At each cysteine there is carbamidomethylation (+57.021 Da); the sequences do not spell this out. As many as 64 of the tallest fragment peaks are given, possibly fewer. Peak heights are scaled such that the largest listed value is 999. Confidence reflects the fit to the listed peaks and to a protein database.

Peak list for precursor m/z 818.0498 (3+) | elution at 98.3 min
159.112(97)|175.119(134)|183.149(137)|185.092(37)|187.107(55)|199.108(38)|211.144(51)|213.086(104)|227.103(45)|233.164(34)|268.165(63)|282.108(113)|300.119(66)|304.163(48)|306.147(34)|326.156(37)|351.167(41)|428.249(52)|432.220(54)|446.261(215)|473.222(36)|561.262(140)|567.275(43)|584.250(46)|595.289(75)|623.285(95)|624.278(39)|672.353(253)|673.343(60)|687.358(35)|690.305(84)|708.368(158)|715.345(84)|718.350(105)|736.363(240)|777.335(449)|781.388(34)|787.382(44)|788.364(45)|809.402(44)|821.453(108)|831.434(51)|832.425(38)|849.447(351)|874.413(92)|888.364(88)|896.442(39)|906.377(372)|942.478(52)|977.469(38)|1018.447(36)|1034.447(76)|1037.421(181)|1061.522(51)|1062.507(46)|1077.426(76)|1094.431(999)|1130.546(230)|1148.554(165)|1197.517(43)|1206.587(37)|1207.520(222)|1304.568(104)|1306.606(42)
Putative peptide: LPGYTGFLPDSPIGMESEEQER
Confidence: 0.99
Formula: C107H162N26O38S | Calculated monoisotopic mass: 2451.1264 Da | Error: +0.5 ppm | Cleavages seen: 16 of 21 | Neutral mass: 2451.128 Da
What each peak is: 175.119 y1 | 183.149 a2 | 185.092 SP internal | 211.144 b2 | 213.086 PD internal | 268.165 b3 | 282.108 PDS-H2O internal | 300.119 PDS internal | 304.163 y2 | 306.147 TGF internal | 432.220 y3 | 561.262 y4 | 567.275 PDSPIG internal | 623.285 PGYTGF internal | 690.305 y5 | 708.368 a7 | 718.350 b7-H2O | 736.363 b7 | 777.335 y6 | 821.453 a8 | 831.434 b8-H2O | 849.447 b8 | 888.364 y7-H2O | 906.377 y7 | 1037.421 y8 | 1061.522 b10 | 1094.431 y9 | 1130.546 b11-H2O | 1148.554 b11 | 1207.520 y10 | 1304.568 y11

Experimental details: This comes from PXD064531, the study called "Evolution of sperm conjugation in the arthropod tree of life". Recorded for this sample: organism: Cuerna striata; material: spermatostyles (pooled from several males); extract: SDS-PAGE gel slice, in-gel tryptic digest; fraction: gel slice 4. Digestion of the proteins employed trypsin. Instrument of acquisition: Orbitrap Fusion Lumos.